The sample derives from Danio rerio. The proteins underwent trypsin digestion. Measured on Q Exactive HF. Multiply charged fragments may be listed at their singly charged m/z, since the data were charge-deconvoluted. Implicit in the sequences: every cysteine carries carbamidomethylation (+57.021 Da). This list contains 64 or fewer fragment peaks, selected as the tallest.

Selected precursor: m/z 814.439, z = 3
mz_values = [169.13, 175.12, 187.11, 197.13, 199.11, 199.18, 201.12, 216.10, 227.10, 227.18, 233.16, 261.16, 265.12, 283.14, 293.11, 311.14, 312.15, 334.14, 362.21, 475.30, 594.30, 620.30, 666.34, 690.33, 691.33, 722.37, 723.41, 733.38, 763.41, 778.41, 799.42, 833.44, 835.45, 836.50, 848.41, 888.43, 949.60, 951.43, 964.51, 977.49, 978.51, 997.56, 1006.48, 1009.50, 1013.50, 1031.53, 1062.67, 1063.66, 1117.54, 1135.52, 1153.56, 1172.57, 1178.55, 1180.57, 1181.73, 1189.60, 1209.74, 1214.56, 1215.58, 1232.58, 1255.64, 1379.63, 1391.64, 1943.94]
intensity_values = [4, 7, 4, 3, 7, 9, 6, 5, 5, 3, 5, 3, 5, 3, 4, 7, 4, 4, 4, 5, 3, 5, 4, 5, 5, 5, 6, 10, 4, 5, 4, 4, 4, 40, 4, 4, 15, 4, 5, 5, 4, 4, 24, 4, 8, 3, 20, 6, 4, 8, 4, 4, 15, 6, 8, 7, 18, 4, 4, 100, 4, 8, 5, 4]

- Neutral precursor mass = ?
  Result 2440.295 Da; calc: (m/z − 1.00728) × 3.

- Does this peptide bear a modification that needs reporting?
  Modifications to report: none.

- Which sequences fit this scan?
  IREPVQLLLFPEGTDLTENTR - very strong, 99%

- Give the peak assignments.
  1232.58 is y11; 836.50 is b7; 1006.48 is y9; 1062.67 is b9; 1209.74 is b10; 733.38 is y6; 199.18 is internal LL-CO; 1379.63 is y12; 1135.52 is y10; 175.12 is y1; 199.11 is internal EP-CO; 723.41 is b6; 227.10 is internal EP; 233.16 is internal LF-CO; 620.30 is y5; 964.51 is y17-H2O^2; 475.30 is b8^2; 690.33 is y12^2; 216.10 is internal NT; 848.41 is y7; 1214.56 is y11-H2O; 362.21 is b6^2; 169.13 is internal PV-CO; 227.18 is internal LL; 197.13 is internal PV; 261.16 is internal LF